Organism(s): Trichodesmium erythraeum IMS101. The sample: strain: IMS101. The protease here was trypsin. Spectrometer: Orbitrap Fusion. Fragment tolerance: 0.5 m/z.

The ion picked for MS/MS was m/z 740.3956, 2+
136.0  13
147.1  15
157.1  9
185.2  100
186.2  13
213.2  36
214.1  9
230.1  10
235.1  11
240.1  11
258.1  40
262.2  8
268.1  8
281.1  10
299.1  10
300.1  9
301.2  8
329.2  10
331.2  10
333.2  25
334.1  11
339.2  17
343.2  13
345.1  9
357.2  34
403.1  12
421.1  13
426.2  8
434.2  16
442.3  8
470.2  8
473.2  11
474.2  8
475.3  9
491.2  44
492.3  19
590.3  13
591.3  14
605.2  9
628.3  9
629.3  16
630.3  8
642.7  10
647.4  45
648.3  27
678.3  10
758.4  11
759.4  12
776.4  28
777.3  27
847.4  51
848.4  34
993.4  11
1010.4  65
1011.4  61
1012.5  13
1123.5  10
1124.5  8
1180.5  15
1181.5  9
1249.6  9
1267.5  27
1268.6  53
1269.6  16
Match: VISGIYAEGVGTWK (about even) or VISGLYAEGVGTWK (about even)
Leucine and isoleucine cannot be told apart here.
Measured neutral mass: 1478.777 Da
Fragment annotation (best match): 147.1 y1 | 333.2 y2 | 434.2 y3 | 491.2 y4 | 590.3 y5 | 647.4 y6 | 776.4 y7 | 847.4 y8 | 1010.4 y9 | 1123.5 y10 | 1180.5 y11 | 1267.5 y12 | 213.2 b2 | 300.1 b3 | 357.2 b4 | 470.2 b5 | 473.2 y4-18 | 629.3 y6-18 | 758.4 y7-18 | 759.4 y7-17 | 993.4 y9-17 | 1249.6 y12-18 | 339.2 b4-18 | 185.2 a2 | 329.2 a4 | 442.3 a5 | 136.0 immonium Y | 492.3 y4 13C | 848.4 y8 13C | 1124.5 y10 13C | 1181.5 y11 13C